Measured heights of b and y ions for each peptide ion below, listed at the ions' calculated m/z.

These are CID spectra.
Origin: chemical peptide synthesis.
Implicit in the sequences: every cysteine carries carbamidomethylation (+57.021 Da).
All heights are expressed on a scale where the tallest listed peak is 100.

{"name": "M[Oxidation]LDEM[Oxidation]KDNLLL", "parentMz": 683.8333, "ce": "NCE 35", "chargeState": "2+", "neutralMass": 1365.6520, "peak_list": [[245.186,7,"y2"],[261.127,3,"b2"],[358.270,3,"y3"],[376.154,4,"b3"],[390.667,2,"b6++"],[431.739,2,"y7++"],[472.313,3,"y4"],[496.260,2,"y8++"],[505.196,9,"b4"],[553.774,42,"y9++"],[561.744,59,"b9++"],[587.340,4,"y5"],[610.316,41,"y10++"],[618.286,100,"b10++"],[652.232,30,"b5"],[715.435,2,"y6"],[862.470,4,"y7"],[895.354,3,"b7"],[991.513,3,"y8"],[1009.396,3,"b8"],[1106.540,4,"y9"],[1122.481,16,"b9"]]}

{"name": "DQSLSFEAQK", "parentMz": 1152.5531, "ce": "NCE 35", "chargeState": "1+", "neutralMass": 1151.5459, "peak_list": [[331.125,2,"b3"],[346.208,11,"y3"],[444.209,2,"b4"],[475.251,24,"y4"],[531.241,5,"b5"],[622.320,23,"y5"],[678.309,7,"b6"],[709.352,45,"y6"],[807.352,14,"b7"],[822.436,18,"y7"],[878.389,22,"b8"],[909.468,40,"y8"],[1006.448,20,"b9"],[1037.526,100,"y9"]]}

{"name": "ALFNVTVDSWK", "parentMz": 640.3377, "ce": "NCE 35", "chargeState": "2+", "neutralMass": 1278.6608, "peak_list": [[185.128,2,"b2"],[332.197,6,"b3"],[333.192,5,"y2"],[420.224,13,"y3"],[446.240,6,"b4"],[535.251,25,"y4"],[545.308,37,"b5"],[548.277,50,"y9++"],[604.819,3,"y10++"],[634.320,14,"y5"],[735.367,100,"y6"],[745.424,7,"b7"],[834.436,19,"y7"],[860.451,7,"b8"],[947.483,2,"b9"],[948.479,31,"y8"],[1095.547,31,"y9"],[1133.563,2,"b10"]]}

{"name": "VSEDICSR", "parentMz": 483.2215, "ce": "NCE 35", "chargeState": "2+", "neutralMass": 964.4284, "peak_list": [[175.119,3,"y1"],[187.108,24,"b2"],[262.151,15,"y2"],[268.136,2,"y4++"],[316.150,3,"b3"],[390.171,13,"y6++"],[422.182,59,"y3"],[431.177,16,"b4"],[433.687,20,"y7++"],[535.266,25,"y4"],[544.261,18,"b5"],[650.293,54,"y5"],[704.292,5,"b6"],[779.335,100,"y6"],[791.324,2,"b7"],[866.367,40,"y7"]]}

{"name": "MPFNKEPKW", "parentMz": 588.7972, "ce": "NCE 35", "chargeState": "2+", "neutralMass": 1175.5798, "peak_list": [[205.097,9,"y1"],[229.101,4,"b2"],[333.192,6,"y2"],[376.169,13,"b3"],[401.216,1,"y6++"],[422.705,3,"b7++"],[430.245,51,"y3"],[474.751,34,"y7++"],[486.752,91,"b8++"],[490.212,5,"b4"],[523.277,100,"y8++"],[559.287,8,"y4"],[618.307,13,"b5"],[687.382,8,"y5"],[747.349,46,"b6"],[801.425,15,"y6"],[844.402,7,"b7"],[948.494,15,"y7"],[972.497,16,"b8"],[1045.547,9,"y8"]]}

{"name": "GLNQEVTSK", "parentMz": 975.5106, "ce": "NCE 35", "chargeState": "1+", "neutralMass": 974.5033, "peak_list": [[285.156,5,"b3"],[335.193,37,"y3"],[413.214,9,"b4"],[434.261,100,"y4"],[542.257,41,"b5"],[563.304,57,"y5"],[641.325,59,"b6"],[691.362,33,"y6"],[742.373,43,"b7"],[805.405,79,"y7"],[829.405,41,"b8"],[918.489,5,"y8"]]}

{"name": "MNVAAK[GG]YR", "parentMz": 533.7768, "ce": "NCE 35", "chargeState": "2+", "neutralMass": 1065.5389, "peak_list": [[175.119,12,"y1"],[246.091,56,"b2"],[326.182,1,"y4++"],[338.182,26,"y2"],[345.159,43,"b3"],[361.701,6,"y5++"],[365.189,2,"b6++"],[411.235,15,"y6++"],[416.196,20,"b4"],[468.257,22,"y7++"],[487.233,16,"b5"],[580.320,32,"y3"],[651.357,61,"y4"],[722.394,100,"y5"],[729.371,17,"b6"],[821.463,39,"y6"],[892.435,12,"b7"],[935.506,6,"y7"]]}

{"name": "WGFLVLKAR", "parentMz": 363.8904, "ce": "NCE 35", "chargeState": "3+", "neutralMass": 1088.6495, "peak_list": [[187.629,1,"y3++"],[244.108,6,"b2"],[246.156,7,"y2"],[293.705,3,"y5++"],[350.247,7,"y6++"],[374.251,12,"y3"],[423.782,8,"y7++"],[452.292,100,"y8++"],[487.335,18,"y4"],[586.404,9,"y5"],[699.488,2,"y6"]]}

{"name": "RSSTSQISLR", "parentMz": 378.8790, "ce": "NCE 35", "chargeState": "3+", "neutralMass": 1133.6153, "peak_list": [[175.119,31,"y1"],[188.121,1,"y3++"],[216.614,1,"b4++"],[244.663,27,"y4++"],[260.130,6,"b5++"],[288.203,11,"y2"],[308.692,33,"y5++"],[324.159,34,"b6++"],[331.172,2,"b3"],[352.208,14,"y6++"],[375.235,5,"y3"],[402.732,1,"y7++"],[424.217,12,"b8++"],[432.220,24,"b4"],[446.248,4,"y8++"],[480.759,4,"b9++"],[488.319,100,"y4"],[489.764,31,"y9++"],[519.252,28,"b5"],[616.378,9,"y5"],[647.311,44,"b6"]]}

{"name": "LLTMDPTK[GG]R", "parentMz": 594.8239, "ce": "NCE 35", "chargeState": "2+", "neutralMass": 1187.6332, "peak_list": [[175.119,2,"y1"],[227.175,12,"b2"],[308.182,3,"y4++"],[328.223,18,"b3"],[365.696,8,"y5++"],[417.257,4,"y2"],[431.216,7,"y6++"],[459.264,3,"b4"],[481.740,100,"y7++"],[507.768,1,"b8++"],[518.305,5,"y3"],[538.282,23,"y8++"],[574.291,33,"b5"],[615.357,84,"y4"],[671.343,2,"b6"],[730.384,56,"y5"],[772.391,3,"b7"],[861.425,22,"y6"],[962.472,43,"y7"],[1014.529,5,"b8"]]}

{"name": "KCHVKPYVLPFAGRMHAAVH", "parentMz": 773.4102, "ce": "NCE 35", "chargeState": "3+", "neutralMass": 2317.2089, "peak_list": [[289.133,1,"b2"],[326.182,1,"y3"],[397.219,3,"y4"],[426.192,1,"b3"],[475.243,2,"y9++"],[506.773,1,"b8++"],[525.260,5,"b4"],[563.315,7,"b9++"],[597.303,10,"y11++"],[611.842,2,"b10++"],[653.355,6,"b5"],[665.319,4,"y6"],[685.376,2,"b11++"],[720.895,3,"b12++"],[749.405,1,"b13++"],[750.408,2,"b6"],[821.420,1,"y7"],[827.456,3,"b14++"],[833.438,14,"y15++"],[878.441,2,"y8"],[892.976,3,"b15++"],[897.485,15,"y16++"],[947.019,7,"y17++"],[949.478,3,"y9"],[961.506,8,"b16++"],[997.024,3,"b17++"],[1012.540,4,"b8"],[1015.549,15,"y18++"],[1032.543,18,"b18++"],[1082.077,100,"b19++"],[1095.564,8,"y19++"],[1096.547,2,"y10"],[1125.624,5,"b9"],[1193.600,9,"y11"],[1306.684,1,"y12"]]}